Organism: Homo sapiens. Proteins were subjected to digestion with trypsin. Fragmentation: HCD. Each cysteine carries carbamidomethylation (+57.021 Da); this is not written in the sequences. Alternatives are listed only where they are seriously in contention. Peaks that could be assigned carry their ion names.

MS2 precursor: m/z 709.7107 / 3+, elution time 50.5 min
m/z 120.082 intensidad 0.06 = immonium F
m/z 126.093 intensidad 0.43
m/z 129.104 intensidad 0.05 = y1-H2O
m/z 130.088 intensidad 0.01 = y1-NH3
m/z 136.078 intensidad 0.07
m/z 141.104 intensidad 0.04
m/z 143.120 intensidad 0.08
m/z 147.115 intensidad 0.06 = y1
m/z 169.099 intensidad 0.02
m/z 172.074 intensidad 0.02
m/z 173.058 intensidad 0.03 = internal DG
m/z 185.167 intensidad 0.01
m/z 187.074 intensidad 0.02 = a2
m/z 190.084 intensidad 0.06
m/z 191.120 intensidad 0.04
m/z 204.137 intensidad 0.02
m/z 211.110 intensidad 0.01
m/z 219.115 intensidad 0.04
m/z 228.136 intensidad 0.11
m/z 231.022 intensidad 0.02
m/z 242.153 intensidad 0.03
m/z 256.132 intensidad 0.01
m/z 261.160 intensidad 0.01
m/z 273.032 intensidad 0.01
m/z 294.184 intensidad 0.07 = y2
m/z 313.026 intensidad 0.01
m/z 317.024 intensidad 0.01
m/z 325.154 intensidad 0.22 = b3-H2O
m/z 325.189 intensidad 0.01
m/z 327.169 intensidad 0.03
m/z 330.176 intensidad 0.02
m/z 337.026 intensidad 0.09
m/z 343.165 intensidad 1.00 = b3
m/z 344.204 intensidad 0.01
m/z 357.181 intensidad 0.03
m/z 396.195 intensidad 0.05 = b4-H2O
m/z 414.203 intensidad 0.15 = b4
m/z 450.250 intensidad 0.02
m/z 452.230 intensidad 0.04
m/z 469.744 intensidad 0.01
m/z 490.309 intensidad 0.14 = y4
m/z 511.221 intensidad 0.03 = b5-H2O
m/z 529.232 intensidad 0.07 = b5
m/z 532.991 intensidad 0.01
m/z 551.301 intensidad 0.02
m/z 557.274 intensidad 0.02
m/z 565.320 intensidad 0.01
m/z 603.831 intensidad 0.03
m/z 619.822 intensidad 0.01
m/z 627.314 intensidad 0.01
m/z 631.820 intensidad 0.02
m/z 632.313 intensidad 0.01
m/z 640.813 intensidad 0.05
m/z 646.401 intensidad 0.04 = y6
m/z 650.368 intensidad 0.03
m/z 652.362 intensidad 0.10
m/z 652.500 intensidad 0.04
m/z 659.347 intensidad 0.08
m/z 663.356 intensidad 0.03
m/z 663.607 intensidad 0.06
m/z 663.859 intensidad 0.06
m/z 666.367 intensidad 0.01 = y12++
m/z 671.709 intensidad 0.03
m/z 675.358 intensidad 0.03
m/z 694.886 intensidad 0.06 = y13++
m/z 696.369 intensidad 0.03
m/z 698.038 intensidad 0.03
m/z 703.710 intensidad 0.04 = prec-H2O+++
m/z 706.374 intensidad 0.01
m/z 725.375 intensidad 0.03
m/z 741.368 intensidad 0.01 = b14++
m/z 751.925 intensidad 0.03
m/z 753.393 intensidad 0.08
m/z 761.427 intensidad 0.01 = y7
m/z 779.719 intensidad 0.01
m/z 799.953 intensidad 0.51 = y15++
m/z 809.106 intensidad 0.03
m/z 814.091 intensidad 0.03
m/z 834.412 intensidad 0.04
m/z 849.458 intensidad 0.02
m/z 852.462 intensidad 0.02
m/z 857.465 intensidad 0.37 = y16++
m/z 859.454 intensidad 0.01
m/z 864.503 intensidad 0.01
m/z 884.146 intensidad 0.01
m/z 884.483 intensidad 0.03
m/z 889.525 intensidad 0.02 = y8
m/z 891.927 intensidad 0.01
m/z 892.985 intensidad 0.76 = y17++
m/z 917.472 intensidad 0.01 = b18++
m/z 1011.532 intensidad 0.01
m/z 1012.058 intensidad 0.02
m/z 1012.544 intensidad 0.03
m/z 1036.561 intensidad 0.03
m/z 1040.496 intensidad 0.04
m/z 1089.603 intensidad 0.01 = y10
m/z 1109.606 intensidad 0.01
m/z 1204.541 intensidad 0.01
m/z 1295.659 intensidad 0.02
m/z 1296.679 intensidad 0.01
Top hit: [Acetyl]-DGKADPLGLEAEKDGVPVFK
Confidence: high, 90%
Next best: DGK[Acetyl]ADPLGLEAEKDGVPVFK [very low, 5%]
Too few site-determining ions to place the modification firmly.
Precursor mass error: +9.7 ppm; Bonds covered: 12 of 19; Measured neutral mass: 2126.110 Da; Order taken from the database: D1-K3, P6-L7, L9-E10, A11-E12, G15-V16, P17-V18